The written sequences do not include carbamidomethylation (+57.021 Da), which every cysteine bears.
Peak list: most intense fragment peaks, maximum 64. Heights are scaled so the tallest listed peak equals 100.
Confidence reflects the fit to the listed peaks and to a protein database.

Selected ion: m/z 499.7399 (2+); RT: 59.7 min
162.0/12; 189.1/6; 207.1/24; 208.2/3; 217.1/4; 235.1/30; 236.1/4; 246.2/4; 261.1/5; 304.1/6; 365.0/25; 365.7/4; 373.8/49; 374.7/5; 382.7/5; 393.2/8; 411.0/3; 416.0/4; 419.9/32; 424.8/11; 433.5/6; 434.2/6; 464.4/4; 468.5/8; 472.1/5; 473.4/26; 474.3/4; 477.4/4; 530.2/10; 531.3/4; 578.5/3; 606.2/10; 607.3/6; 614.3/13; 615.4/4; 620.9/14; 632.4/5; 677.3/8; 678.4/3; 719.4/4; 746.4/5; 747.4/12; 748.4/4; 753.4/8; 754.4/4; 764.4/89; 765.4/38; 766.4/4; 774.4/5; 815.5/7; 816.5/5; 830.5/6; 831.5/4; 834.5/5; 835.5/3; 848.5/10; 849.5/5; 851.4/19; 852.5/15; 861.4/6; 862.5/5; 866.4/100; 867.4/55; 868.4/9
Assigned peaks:
y2 +LN 246.2
y3 +F 393.2
y4 +H 530.2
y5 +F 677.3
y6 +S 764.4
y6++ 382.7
y7 +S 851.4
b2 +FS 235.1
b5 +SFH 606.2
b6 +F 753.4
b7 +L 866.4
y6-H2O 746.4
y6-NH3 747.4
y6-H2O++ 373.8
b2-H2O 217.1
b3-H2O 304.1
b7-H2O 848.5
a2 207.1
y4 isotope 531.3
y5 isotope 678.4
y6-NH3 isotope 748.4
b6 isotope 754.4
y6 isotope 765.4
b7-H2O isotope 849.5
b7 isotope 867.4
Hits: {"FSSFHFLN": "near certain, 99%"}
Molecular formula: C49H63N11O12 | Calculated mass: 997.4658 Da | Matched intensity: 63% | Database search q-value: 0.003 | Precursor neutral mass: 997.465 Da

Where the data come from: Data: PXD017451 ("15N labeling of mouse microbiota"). The study follows the in vivo turnover of gut microbiota proteins in mice by feeding a 15N-labelled diet and collecting stool over 10 time points. Heavy-labelled samples were mixed 1:1 with an unlabelled day 0 reference and analysed by metaproteomics with protein stable isotope probing. Proteins were digested with trypsin. Instrument used: LTQ Orbitrap Elite. Fragmentation used: CID. Low-resolution MS/MS; allow 0.5 m/z on fragment masses.